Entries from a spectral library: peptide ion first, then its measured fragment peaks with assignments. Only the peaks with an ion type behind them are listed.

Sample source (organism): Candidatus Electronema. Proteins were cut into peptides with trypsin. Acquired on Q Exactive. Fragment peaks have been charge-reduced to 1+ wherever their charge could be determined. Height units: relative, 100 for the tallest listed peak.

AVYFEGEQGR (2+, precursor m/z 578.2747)
84.045 10 Imm-E-H2O
101.071 10 Imm-Q
102.055 4 Imm-E
120.081 46 Imm-F
136.075 100 Imm-Y
143.118 38 a2
171.112 18 b2
175.118 24 y1
360.199 8 y3
546.261 30 y5
675.302 20 y6
822.376 21 y7
Est. probability: 99%